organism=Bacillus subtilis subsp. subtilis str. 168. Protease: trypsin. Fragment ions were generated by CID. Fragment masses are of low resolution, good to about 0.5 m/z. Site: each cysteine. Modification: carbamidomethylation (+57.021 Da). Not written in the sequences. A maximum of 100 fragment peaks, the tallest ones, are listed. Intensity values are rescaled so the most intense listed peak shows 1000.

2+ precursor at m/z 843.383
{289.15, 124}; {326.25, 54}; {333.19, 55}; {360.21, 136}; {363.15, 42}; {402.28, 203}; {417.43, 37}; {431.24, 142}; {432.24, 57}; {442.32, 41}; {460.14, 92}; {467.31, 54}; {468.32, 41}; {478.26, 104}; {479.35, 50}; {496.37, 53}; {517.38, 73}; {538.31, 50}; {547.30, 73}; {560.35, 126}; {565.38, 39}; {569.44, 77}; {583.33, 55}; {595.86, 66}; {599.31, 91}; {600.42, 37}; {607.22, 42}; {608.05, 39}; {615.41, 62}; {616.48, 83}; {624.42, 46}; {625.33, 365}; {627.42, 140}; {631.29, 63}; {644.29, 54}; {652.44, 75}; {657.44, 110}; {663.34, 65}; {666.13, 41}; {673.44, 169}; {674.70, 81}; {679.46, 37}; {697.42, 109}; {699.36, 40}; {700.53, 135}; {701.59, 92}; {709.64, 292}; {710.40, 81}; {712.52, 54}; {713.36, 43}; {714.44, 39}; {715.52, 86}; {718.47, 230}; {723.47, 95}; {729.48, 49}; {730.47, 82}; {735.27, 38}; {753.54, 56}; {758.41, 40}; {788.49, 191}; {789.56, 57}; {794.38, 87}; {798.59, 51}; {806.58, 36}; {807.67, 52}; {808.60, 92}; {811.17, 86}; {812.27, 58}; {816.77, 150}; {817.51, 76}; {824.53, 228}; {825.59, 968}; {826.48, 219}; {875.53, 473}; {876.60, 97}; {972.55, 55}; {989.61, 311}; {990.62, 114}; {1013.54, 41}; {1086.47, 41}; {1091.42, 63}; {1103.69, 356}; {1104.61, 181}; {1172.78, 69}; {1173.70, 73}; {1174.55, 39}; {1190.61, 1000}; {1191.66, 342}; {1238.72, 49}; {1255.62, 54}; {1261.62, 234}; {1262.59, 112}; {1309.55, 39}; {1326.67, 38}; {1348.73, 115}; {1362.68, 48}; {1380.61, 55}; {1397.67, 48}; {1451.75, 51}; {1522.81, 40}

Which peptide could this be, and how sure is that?
YSSSASNNSDLEAAAAK 0.99

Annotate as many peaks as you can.
289.15 y3; 360.21 y4; 431.24 y5; 432.24 y5 isotope; 478.26 b5-H2O; 496.37 b5; 560.35 y6; 565.38 b6-H2O; 583.33 b6; 595.86 y12^2+; 673.44 y7; 679.46 b7-H2O; 697.42 b7; 718.47 y15^2+; 788.49 y8; 789.56 y8 isotope; 794.38 b8-NH3; 875.53 y9; 876.60 y9 isotope; 972.55 y10-NH3; 989.61 y10; 990.62 y10 isotope; 1013.54 b10; 1086.47 y11-NH3; 1103.69 y11; 1104.61 y11 isotope; 1190.61 y12; 1191.66 y12 isotope; 1255.62 b12; 1261.62 y13; 1262.59 y13 isotope; 1309.55 b13-NH3; 1326.67 b13; 1348.73 y14; 1380.61 b14-NH3; 1397.67 b14

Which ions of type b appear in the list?
b5, b6, b7, b10, b12, b13 and b14.

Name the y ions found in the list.
y3, y4, y5, y6, y7, y8, y9, y10, y11, y12, y13, y14 and y15.

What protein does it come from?
Sporulation delaying protein C (sdpC, O34344), residues 180 to 196.